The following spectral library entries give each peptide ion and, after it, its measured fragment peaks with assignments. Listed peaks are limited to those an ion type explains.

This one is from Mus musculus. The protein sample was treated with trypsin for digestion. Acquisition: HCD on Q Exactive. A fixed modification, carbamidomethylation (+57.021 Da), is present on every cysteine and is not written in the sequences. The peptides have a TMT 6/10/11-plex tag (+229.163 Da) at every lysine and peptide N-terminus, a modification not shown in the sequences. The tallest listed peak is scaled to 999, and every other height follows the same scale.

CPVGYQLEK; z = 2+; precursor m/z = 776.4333
136.0755: 83 = Y immonium,
169.1333: 95 = internal PV-CO,
197.1281: 50 = internal PV,
230.1698: 999 = tag ion,
254.1495: 53 = internal PVG,
362.2052: 526 = a1,
376.2750: 404 = y1,
390.2000: 602 = b1,
505.3170: 167 = y2,
558.3265: 94 = a3,
586.3206: 125 = b3,
618.4016: 168 = y3,
643.3408: 91 = b4,
746.4592: 108 = y4,
778.4095: 70 = a5,
806.4061: 97 = b5,
909.5228: 57 = y5,
934.4605: 107 = b6,
966.5446: 231 = y6,
1162.6646: 415 = y8,
1176.5863: 67 = b8
Confidence in the match: very high, 99%

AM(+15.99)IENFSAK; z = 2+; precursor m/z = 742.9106
120.0809: 68 = F immonium,
230.1699: 762 = tag ion,
273.2118: 138 = a1,
301.2068: 195 = b1,
376.2751: 253 = y1,
384.2443: 113 = b2-CH4SO,
447.3126: 86 = y2,
448.2432: 54 = b2,
497.3275: 81 = b3-CH4SO,
534.3442: 123 = y3,
626.3701: 81 = b4-CH4SO,
681.4119: 61 = y4,
710.9120: 999 = prec-CH4SO^2,
740.4131: 86 = b5-CH4SO,
795.4553: 112 = y5,
887.4786: 55 = b6-CH4SO,
924.4971: 96 = y6,
974.5109: 65 = b7-CH4SO,
1037.5780: 55 = y7,
1120.6190: 89 = y8-CH4SO
Confidence in the match: very high, 99%

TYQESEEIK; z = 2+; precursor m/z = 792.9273
230.1699: 999 = tag ion,
303.2221: 156 = a1,
331.2171: 337 = b1,
376.2750: 522 = y1,
489.3590: 249 = y2,
494.2825: 141 = b2,
618.4011: 146 = y3,
622.3383: 189 = b3,
751.3815: 180 = b4,
783.9221: 99 = prec-H2O^2,
834.4749: 232 = y5,
838.4149: 101 = b5,
963.5157: 119 = y6,
967.4531: 229 = b6,
1091.5753: 97 = y7,
1096.4989: 249 = b7,
1254.6412: 169 = y8
Confidence in the match: very high, 99%

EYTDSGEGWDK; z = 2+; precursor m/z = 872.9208
102.0551: 51 = E immonium,
230.1698: 999 = tag ion,
331.2171: 257 = a1,
359.2120: 497 = b1,
376.2749: 860 = y1,
491.3017: 170 = y2,
494.2806: 83 = a2,
522.2752: 182 = b2,
623.3224: 96 = b3,
677.3798: 74 = y3,
734.4017: 211 = y4,
738.3492: 475 = b4,
825.3827: 50 = b5,
863.9161: 94 = prec-H2O^2,
882.4050: 61 = b6,
920.4647: 58 = y6,
983.4547: 55 = a7,
1007.4963: 273 = y7,
1011.4460: 142 = b7,
1068.4659: 122 = b8,
1122.5253: 58 = y8,
1223.5699: 72 = y9,
1226.5436: 57 = a9,
1254.5443: 58 = b9,
1369.5710: 202 = b10,
1386.6312: 127 = y10
Confidence in the match: very high, 99%